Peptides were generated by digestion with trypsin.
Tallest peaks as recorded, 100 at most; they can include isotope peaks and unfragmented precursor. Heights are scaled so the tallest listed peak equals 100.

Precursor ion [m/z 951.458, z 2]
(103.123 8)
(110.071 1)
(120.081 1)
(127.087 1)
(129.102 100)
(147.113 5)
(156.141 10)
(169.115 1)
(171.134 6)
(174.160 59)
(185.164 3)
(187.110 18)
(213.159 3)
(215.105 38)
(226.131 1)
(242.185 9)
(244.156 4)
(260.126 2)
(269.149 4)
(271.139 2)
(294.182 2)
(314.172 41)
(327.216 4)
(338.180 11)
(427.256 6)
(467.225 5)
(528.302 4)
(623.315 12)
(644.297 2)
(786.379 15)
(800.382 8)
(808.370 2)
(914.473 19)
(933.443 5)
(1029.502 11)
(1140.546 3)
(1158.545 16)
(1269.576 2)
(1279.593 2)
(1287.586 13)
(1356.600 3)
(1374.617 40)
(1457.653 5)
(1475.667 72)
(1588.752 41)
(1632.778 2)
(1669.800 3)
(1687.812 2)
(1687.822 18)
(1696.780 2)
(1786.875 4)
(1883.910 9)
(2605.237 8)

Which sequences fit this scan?
DVVITSEEDKYGVEYR, confident, 99%

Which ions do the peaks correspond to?
338.18 y2, 467.23 y3, 623.32 y5, 786.38 y6, 914.47 y7, 1029.50 y8, 1158.55 y9, 1287.59 y10, 644.30 y10 2+, 1374.62 y11, 1475.67 y12, 1588.75 y13, 1687.82 y14, 1786.88 y15, 215.11 b2, 314.17 b3, 427.26 b4, 528.30 b5, 1269.58 y10-H2O, 1356.60 y11-H2O, 1457.65 y12-H2O, 1669.80 y14-H2O, 187.11 a2, 185.16 int(VI-CO), 213.16 int(VI)

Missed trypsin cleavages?
Missed after K10; count 1.

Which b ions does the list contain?
b2, b3, b4 and b5.

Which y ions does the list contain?
y2, y3, y5, y6, y7, y8, y9, y10, y11, y12, y13, y14 and y15.